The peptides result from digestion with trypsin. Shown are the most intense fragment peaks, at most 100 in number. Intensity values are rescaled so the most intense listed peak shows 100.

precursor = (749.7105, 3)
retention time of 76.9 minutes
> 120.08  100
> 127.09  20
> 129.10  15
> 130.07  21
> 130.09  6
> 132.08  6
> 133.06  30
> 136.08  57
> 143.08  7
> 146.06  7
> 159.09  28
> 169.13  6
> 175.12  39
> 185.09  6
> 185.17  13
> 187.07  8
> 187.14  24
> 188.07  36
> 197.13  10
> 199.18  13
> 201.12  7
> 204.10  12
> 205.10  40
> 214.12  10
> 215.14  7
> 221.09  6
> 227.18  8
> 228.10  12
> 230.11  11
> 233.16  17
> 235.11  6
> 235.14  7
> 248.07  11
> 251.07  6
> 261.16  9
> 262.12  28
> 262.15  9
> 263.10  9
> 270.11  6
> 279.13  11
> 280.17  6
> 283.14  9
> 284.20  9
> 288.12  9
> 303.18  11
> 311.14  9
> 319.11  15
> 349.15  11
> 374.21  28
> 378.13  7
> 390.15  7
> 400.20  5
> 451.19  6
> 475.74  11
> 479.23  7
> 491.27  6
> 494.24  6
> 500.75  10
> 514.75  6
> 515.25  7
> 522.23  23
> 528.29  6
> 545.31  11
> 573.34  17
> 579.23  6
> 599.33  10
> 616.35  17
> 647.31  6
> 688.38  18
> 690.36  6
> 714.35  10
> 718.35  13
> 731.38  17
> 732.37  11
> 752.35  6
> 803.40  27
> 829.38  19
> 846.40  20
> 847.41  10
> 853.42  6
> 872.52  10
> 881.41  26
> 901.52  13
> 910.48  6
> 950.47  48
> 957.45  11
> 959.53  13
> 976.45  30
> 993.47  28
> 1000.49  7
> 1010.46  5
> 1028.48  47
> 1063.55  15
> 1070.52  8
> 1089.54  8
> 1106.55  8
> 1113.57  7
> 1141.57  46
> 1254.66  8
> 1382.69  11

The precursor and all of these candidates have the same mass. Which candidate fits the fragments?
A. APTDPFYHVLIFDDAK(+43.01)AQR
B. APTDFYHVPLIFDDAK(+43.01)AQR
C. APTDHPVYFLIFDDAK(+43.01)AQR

APTDHPVYFLIFDDAK(+43.01)AQR, candidate C. Ion matches (b and y): 13 for A, 13 for B and 16 for C.

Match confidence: good
Peak labels:
120.08 immonium F
136.08 immonium Y
1028.48 b9
1141.57 b10
175.12 y1
976.45 y8-NH3
374.21 y3
993.47 y8
881.41 b8
522.23 b5
846.40 y7
829.38 y7-NH3
616.35 y5
731.38 y6
718.35 b7
545.31 y4
303.18 y2
714.35 y6-NH3
599.33 y5-NH3
1089.54 y9-NH3
1254.66 b11
1106.55 y9
515.25 b9++ M+1
1000.49 a9
1113.57 a10
378.13 FDD internal
451.19 PTDH internal
690.36 a7
494.24 a5
514.75 b9++
528.29 y4-NH3
853.42 a8
647.31 PTDHPV internal
1010.46 b9-H2O